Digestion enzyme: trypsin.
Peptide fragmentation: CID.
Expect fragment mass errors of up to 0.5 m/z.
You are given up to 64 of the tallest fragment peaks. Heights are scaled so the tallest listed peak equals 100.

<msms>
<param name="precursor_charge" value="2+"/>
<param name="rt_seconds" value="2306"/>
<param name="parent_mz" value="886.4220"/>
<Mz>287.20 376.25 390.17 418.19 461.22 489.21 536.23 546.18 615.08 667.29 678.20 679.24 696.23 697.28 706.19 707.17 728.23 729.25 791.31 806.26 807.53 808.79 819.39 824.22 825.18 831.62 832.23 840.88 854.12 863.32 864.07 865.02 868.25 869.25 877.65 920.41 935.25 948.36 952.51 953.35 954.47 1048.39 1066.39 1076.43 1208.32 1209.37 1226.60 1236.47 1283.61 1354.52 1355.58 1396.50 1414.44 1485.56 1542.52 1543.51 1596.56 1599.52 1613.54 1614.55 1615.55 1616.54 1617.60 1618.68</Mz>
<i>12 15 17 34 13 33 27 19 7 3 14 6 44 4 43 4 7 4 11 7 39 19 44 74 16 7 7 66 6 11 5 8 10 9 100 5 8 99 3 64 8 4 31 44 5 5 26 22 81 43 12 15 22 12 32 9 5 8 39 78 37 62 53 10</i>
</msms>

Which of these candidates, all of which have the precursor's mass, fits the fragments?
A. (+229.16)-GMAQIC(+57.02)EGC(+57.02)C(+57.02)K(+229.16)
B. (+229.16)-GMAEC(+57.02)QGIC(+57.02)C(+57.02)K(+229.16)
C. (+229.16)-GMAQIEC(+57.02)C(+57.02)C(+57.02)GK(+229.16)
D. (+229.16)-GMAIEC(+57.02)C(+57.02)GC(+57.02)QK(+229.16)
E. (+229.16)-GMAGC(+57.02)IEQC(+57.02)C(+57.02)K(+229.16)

E

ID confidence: 0.99
Peak identities:
287.20	b1
376.25	y1
390.17	a2
418.19	b2
461.22	a3
489.21	b3
536.23	y2
546.18	b4
696.23	y3
697.28	y3 13C
706.19	b5
707.17	b5 13C
791.31	a6
806.26	y4-H2O
819.39	b6
824.22	y4
825.18	y4 13C
877.65	parent-H2O++
920.41	a7
935.25	y5-H2O
948.36	b7
953.35	y5
954.47	y5 13C
1066.39	y6
1076.43	b8
1226.60	y7
1236.47	b9
1283.61	y8
1354.52	y9
1355.58	y9 13C
1396.50	b10
1485.56	y10